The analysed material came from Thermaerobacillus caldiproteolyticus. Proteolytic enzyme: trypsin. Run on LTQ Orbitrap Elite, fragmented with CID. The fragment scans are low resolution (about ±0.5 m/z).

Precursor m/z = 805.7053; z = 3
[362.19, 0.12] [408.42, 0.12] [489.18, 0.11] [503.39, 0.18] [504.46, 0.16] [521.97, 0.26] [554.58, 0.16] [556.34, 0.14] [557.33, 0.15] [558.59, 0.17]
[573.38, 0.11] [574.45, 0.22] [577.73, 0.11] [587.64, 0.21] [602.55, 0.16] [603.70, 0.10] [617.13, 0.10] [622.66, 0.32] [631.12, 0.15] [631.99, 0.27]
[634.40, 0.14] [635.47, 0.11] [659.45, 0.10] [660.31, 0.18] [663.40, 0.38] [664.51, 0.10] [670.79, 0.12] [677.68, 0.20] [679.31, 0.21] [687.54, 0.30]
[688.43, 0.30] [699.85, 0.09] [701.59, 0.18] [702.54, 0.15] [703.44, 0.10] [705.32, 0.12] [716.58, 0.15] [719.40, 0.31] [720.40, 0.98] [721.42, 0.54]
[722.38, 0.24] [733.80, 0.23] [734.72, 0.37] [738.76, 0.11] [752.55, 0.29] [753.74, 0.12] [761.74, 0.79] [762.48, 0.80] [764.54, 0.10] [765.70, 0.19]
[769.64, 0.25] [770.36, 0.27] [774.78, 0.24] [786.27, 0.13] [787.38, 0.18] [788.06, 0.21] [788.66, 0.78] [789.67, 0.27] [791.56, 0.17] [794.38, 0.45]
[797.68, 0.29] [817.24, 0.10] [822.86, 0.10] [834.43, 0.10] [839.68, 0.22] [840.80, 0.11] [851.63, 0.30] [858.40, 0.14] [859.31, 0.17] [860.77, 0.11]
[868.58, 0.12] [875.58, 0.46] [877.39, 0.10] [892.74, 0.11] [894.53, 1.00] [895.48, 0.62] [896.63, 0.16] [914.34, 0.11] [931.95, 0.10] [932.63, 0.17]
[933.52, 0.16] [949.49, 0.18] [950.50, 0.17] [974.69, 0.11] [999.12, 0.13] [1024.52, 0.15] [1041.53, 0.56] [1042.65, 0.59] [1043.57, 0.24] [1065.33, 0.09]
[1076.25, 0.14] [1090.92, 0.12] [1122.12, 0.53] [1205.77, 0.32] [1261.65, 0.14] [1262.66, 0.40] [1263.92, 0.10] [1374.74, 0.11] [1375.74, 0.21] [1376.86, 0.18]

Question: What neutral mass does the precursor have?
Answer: 2414.094 Da, i.e. (m/z − 1.00728) × 3.

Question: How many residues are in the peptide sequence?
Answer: Residue count: 23.

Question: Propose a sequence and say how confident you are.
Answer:
  FVDGNTSNNPSGALFSSGC(cam)TNLR, probability 99%

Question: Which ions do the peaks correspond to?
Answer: {"362.19": "b3", "503.39": "y4", "634.40": "b6", "663.40": "y5", "664.51": "y5 isotope", "720.40": "y6", "761.74": "b15++", "894.53": "y8", "895.48": "y8 isotope", "949.49": "b9", "1024.52": "y9-NH3", "1041.53": "y9", "1261.65": "b13", "1374.74": "b14"}

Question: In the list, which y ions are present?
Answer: y4, y5, y6, y8 and y9.

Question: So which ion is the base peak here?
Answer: At m/z 894.53: y8, corresponding to the last 8 residues (SSGCTNLR), charge 1+.